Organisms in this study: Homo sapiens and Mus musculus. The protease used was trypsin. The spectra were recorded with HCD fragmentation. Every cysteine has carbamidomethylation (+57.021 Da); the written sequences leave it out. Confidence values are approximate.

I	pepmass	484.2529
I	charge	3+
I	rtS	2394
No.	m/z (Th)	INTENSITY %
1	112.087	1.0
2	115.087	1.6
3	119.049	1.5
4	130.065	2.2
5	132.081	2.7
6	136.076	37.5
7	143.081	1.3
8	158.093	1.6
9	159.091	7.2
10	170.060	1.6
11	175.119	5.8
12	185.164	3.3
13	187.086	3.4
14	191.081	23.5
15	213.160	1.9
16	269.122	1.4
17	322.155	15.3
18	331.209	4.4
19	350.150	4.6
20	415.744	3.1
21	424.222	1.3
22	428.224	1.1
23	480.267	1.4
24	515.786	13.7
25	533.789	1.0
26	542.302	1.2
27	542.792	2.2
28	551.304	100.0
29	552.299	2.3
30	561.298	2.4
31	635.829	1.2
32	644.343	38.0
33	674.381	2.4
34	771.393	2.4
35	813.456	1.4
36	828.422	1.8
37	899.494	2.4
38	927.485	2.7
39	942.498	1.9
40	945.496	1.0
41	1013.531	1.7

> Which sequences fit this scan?
YWAAERITEGVR
Assignment confidence: firm
Alternative assignments: n/a

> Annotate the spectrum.
551.304  y10++
644.343  y11++
136.076  immonium Y
322.155  a2
515.786  y9++
159.091  immonium W
175.119  y1
350.150  b2
331.209  y3
415.744  y7++
674.381  y6
561.298  y5
542.792  y10-NH3++
942.498  y8-NH3
1013.531  y9-NH3
115.087  int AA-CO
158.093  y1-NH3
480.267  y8++
813.456  y7-NH3
143.081  int AA
542.302  y10-H2O++
635.829  y11-NH3++
428.224  int AAER
112.087  immonium R-NH3

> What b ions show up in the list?
b2.